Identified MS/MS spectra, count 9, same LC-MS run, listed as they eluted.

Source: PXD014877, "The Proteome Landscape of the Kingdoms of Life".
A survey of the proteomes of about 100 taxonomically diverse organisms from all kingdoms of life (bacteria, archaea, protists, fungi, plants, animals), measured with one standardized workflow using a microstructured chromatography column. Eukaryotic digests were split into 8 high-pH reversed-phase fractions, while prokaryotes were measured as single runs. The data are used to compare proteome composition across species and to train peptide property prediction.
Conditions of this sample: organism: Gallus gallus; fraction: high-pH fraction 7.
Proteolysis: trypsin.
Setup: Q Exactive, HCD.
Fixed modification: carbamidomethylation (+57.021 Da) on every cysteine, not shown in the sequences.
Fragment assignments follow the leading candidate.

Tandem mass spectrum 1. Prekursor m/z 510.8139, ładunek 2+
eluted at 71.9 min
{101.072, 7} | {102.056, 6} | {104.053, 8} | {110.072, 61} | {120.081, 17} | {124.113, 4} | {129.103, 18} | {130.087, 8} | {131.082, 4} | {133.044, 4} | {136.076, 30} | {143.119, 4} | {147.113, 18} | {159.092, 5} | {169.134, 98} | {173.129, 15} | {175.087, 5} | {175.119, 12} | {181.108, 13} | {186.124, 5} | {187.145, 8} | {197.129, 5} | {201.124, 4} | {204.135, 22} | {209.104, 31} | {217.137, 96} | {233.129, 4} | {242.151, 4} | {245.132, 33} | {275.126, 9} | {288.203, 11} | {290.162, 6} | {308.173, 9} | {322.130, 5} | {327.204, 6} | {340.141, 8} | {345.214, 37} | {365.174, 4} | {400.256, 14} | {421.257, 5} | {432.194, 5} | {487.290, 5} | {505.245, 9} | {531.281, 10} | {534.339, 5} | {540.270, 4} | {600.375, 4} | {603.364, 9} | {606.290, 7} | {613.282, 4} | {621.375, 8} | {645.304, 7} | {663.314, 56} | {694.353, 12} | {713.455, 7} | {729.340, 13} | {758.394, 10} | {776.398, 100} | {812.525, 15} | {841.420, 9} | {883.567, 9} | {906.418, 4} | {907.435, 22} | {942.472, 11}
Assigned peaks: imm(H) at 110.072 | b2 at 209.104 | y2 at 204.135 | y1 at 147.113 | y1-H2O at 129.103 | y8 at 812.525 | y4 at 400.256 | a2 at 181.108 | b3 at 308.173 | b6-H2O at 603.364 | y9 at 883.567 | b6 at 621.375 | y1-NH3 at 130.087 | y7 at 713.455 | b3-H2O at 290.162 | b4 at 421.257 | y5 at 487.290 | b5 at 534.339 | y2-H2O at 186.124 | y6 at 600.375
Rank 1: HAVLLSPVGK
P(correct): 0.99
Mass error: +0.5 ppm
Matched intensity: 27%

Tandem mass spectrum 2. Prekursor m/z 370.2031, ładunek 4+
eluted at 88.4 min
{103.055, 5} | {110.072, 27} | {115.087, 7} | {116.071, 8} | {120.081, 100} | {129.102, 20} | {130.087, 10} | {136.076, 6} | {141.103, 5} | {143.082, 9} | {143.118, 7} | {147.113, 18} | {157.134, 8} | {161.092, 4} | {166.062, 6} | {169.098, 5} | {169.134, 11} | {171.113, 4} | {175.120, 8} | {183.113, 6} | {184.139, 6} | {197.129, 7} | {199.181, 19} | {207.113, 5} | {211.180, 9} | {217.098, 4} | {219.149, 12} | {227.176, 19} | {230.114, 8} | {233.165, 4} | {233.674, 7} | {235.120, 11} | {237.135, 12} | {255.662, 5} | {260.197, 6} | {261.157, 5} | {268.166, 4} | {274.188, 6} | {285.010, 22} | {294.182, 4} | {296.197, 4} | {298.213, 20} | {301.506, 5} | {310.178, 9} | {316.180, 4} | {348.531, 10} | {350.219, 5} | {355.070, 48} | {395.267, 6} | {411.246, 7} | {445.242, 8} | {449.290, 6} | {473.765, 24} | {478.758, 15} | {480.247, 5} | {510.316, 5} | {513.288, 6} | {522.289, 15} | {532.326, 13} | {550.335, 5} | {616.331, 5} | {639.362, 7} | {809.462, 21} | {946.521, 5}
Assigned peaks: imm(F) at 120.081 | imm(H) at 110.072 | y8++ at 473.765 | y7 at 809.462 | y9++ at 522.289 | a2 at 219.149 | y9+++ at 348.531 | y1 at 175.120 | y5 at 639.362 | y3 at 411.246 | y9-H2O++ at 513.288 | y2 at 274.188 | y8 at 946.521 | y4 at 510.316 | y4++ at 255.662 | y11++ at 616.331 | y8+++ at 316.180
Rank 1: VFSTPHGLEVHVR
P(correct): 0.99
Mass error: -0.3 ppm
Matched intensity: 38%

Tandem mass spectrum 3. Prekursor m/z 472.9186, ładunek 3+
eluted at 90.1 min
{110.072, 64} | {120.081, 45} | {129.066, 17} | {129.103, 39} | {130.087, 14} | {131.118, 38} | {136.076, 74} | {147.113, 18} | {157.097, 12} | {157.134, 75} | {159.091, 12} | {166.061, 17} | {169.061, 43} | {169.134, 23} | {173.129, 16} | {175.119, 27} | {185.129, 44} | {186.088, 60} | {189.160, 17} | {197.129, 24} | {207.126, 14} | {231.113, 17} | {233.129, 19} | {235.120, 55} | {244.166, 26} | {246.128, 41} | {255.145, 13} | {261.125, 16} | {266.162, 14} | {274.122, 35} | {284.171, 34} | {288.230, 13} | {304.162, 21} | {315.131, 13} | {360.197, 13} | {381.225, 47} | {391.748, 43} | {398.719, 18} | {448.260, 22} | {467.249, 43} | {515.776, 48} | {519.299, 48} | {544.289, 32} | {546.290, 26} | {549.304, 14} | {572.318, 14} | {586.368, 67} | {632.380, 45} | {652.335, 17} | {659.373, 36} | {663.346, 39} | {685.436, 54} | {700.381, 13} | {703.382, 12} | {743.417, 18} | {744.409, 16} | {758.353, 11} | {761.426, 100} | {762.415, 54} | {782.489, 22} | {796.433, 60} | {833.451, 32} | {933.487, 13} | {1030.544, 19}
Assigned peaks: imm(H) at 110.072 | y6 at 796.433 | y8++ at 515.776 | y7++ at 467.249 | a2 at 246.128 | y5 at 659.373 | b2 at 274.122 | y1 at 175.119 | y4 at 546.290 | y2 at 304.162 | y8 at 1030.544 | y6++ at 398.719 | y10++ at 652.335 | y9++ at 572.318 | y7 at 933.487
Rank 1: LCLPHHILEER
P(correct): 0.99
Mass error: -0.3 ppm
Matched intensity: 24%

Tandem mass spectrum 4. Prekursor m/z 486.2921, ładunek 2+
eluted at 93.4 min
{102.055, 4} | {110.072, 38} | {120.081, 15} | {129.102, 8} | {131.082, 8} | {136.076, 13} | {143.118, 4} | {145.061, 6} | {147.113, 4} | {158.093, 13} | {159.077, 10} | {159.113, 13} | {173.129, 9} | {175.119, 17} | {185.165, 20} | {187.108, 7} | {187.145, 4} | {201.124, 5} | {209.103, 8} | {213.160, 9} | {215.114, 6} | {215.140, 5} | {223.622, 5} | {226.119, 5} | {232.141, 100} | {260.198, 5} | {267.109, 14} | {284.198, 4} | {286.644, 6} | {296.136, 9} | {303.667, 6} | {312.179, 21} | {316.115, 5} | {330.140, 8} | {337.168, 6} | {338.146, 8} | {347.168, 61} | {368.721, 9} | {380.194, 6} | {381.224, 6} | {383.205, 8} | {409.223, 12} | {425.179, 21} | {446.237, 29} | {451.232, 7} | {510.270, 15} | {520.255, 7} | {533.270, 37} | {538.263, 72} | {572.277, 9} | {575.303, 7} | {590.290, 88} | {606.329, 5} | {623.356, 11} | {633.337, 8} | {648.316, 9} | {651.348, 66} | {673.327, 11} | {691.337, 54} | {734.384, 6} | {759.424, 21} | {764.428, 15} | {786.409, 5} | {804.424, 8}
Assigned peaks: y7 at 759.424 | a2 at 185.165 | b2 at 213.160 | y1-H2O at 129.102 | y5 at 575.303 | y2 at 260.198 | imm(E) at 102.055 | y1 at 147.113 | b3 at 284.198
Rank 1: IVAIAEDIK
P(correct): 0.90
Mass error: -0.3 ppm
Matched intensity: 8%

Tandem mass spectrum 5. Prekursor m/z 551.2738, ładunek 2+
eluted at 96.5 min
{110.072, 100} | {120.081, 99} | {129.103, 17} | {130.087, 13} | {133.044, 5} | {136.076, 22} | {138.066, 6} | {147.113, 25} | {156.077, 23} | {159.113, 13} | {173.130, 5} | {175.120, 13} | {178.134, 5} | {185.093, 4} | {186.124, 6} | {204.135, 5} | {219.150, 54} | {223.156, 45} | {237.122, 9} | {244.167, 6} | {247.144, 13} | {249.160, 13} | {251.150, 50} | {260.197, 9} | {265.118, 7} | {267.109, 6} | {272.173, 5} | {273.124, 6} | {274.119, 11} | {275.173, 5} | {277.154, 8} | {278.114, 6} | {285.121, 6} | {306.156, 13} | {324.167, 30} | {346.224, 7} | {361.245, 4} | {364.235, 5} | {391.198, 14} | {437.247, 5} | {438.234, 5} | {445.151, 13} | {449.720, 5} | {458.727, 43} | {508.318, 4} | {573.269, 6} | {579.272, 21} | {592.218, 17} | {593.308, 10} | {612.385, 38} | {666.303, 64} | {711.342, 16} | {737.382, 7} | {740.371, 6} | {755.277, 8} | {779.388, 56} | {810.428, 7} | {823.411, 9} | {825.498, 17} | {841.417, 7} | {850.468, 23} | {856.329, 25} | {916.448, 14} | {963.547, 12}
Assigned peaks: imm(F) at 120.081 | y1 at 147.113 | imm(Y) at 136.076 | y1-H2O at 129.103 | y6 at 711.342 | b4 at 391.198 | y1-NH3 at 130.087 | b3-H2O at 274.119 | y7 at 810.428 | y2-H2O at 186.124 | y4 at 438.234 | y3 at 275.173 | imm(C(cam)) at 133.044 | y2 at 204.135
Rank 1: GSFVCIYAGK
P(correct): 0.99
Mass error: +0.5 ppm
Matched intensity: 22%
Probably mixed in: SVHLSPCFR, charge 2, m/z 551.78; its peaks: y1 at 175.120 | b3 at 324.167 | y4 at 579.272 | y5 at 666.303 | y6 at 779.388 | y7 at 916.448

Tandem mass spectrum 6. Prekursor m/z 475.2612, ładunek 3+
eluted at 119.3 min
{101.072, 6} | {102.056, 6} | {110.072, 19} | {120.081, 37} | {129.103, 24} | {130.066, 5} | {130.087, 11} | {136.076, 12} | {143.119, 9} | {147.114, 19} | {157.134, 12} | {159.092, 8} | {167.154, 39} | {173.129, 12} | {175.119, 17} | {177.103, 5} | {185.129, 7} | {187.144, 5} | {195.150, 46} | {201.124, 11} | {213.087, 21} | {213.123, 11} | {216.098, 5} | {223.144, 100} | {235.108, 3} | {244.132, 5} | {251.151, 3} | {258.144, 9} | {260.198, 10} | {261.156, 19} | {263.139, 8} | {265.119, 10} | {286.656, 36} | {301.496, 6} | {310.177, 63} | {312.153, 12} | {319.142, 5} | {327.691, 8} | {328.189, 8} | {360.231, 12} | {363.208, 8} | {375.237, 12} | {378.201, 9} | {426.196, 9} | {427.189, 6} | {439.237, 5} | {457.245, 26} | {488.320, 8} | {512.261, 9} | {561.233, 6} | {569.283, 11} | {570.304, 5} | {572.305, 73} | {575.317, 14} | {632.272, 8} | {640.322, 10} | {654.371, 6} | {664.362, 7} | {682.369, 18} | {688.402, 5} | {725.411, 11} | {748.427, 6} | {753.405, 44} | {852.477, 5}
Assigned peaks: y5 at 572.305 | b8 at 753.405 | imm(F) at 120.081 | y5++ at 286.656 | y4-H2O at 457.245 | y1-H2O at 129.103 | y1 at 147.114 | y2 at 261.156 | imm(H) at 110.072 | b7 at 682.369 | internal VPD at 312.153 | a8 at 725.411 | b6 at 569.283 | y1-NH3 at 130.087 | internal PDVN at 426.196 | b5 at 512.261 | b7-H2O at 664.362 | a7 at 654.371 | b9 at 852.477 | a2 at 177.103 | y2-NH3 at 244.132
Rank 1: GFGHIGIAVPDVNK
P(correct): 0.99
Mass error: -0.1 ppm
Matched intensity: 41%

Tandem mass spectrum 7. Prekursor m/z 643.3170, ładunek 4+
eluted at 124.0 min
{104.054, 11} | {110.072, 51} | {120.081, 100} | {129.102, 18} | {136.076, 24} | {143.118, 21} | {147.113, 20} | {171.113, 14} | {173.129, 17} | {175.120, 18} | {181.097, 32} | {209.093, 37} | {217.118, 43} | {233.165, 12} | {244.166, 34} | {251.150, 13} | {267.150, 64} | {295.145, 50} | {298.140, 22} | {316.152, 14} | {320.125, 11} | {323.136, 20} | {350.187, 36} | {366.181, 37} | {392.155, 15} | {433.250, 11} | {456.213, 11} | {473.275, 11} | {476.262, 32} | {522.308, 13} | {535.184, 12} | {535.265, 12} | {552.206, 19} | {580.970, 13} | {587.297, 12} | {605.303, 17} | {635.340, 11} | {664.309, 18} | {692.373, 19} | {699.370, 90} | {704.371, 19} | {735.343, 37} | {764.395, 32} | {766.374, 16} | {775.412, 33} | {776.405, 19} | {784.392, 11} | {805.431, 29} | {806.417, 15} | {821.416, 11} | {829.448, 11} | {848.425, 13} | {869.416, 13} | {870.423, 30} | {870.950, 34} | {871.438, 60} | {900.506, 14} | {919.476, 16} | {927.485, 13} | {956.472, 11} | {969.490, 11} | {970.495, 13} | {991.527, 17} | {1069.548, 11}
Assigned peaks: imm(F) at 120.081 | y7 at 699.370 | imm(H) at 110.072 | b2-H2O at 209.093 | y7++ at 350.187 | y2 at 244.166 | y16++ at 870.950 | y15++ at 805.431 | y1 at 147.113 | b3-H2O at 323.136 | b5-H2O at 552.206 | y1-H2O at 129.102 | y16+++ at 580.970 | y17++ at 927.485 | imm(M) at 104.054 | y5 at 473.275 | internal PEGAT at 456.213
Rank 1: EPNNDFLMSSHIHLHVPEGATPK
P(correct): 0.90
Mass error: +0.2 ppm
Matched intensity: 36%

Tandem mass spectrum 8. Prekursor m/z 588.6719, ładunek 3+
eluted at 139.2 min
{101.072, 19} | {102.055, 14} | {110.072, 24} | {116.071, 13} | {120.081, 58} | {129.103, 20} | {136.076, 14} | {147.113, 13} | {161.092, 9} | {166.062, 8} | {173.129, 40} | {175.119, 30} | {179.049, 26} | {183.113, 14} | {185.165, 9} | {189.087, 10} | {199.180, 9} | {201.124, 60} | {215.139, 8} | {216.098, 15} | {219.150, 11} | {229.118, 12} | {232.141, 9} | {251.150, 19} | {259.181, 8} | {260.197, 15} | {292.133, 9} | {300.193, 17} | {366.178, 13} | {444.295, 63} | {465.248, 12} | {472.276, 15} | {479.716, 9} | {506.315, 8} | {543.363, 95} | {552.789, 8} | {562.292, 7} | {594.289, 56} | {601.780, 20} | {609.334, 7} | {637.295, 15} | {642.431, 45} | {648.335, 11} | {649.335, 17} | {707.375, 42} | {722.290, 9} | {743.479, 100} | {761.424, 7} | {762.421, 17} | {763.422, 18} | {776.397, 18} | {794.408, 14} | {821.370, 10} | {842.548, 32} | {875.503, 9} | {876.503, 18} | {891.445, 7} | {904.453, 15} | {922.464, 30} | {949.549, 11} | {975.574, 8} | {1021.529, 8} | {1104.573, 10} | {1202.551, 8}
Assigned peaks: y7 at 743.479 | y5 at 543.363 | y4 at 444.295 | internal IS at 201.124 | b5 at 594.289 | y6 at 642.431 | b6 at 707.375 | internal IS-CO at 173.129 | y8 at 842.548 | b8 at 922.464 | y1 at 175.119 | imm(H) at 110.072 | b2 at 251.150 | imm(Q) at 101.072 | b7-H2O at 776.397 | internal VTV at 300.193 | b8-H2O at 904.453 | internal SQ at 216.098 | imm(E) at 102.055 | internal IS-H2O at 183.113 | b7 at 794.408 | b3 at 366.178 | b4 at 465.248 | internal VE at 229.118 | b10-H2O at 1104.573 | b9 at 1021.529 | b10-H2O++ at 552.789
Rank 1: IHDVEISQVTVVGIVR
P(correct): 0.99
Mass error: -0.1 ppm
Matched intensity: 63%

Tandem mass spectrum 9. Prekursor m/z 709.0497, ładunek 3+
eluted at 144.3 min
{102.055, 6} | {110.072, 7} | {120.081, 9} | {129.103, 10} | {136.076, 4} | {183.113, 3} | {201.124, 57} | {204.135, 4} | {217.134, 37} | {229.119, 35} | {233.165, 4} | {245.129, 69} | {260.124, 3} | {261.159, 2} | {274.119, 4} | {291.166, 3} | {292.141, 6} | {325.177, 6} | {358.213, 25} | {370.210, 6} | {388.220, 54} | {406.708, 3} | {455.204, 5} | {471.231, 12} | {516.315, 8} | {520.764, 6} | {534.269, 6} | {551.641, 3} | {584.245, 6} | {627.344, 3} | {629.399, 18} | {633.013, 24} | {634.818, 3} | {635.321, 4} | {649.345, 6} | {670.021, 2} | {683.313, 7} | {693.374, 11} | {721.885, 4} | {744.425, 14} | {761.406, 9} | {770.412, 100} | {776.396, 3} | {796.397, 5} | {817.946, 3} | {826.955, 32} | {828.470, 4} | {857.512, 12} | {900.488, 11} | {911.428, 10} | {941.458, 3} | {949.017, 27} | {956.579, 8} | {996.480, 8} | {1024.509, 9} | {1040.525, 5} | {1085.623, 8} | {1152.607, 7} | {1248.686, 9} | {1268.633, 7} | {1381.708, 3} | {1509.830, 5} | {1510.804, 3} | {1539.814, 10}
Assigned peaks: y14++ at 770.412 | internal PF at 245.129 | a2 at 201.124 | y4 at 388.220 | internal PF-CO at 217.134 | b2 at 229.119 | y15++ at 826.955 | y17++ at 949.017 | internal PFL at 358.213 | y17+++ at 633.013 | y6 at 629.399 | y7 at 744.425 | y8 at 857.512 | y16++ at 900.488 | y12++ at 693.374 | y14 at 1539.814 | y1-H2O at 129.103 | y11 at 1248.686 | y14-H2O++ at 761.406 | imm(F) at 120.081 | y9 at 956.579 | y10 at 1085.623 | y5 at 516.315 | b11 at 1268.633 | imm(H) at 110.072 | internal PGHYEV at 683.313 | internal PGHYE at 584.245 | internal PGH at 292.141 | b9++ at 520.764 | imm(E) at 102.055 | internal PFLPGH at 649.345 | y4-H2O at 370.210 | internal PGHY at 455.204 | b9 at 1040.525 | imm(Y) at 136.076 | internal FL-CO at 233.165 | y13++ at 721.885 | y2 at 204.135 | b11++ 13C at 635.321 | b11++ at 634.818 | b12 at 1381.708 | y3 at 291.166 | y15-H2O++ at 817.946 | internal FL at 261.159
Rank 1: VEPFLPGHYEVLDLKPSGK
P(correct): 0.99
Mass error: +0.8 ppm
Matched intensity: 87%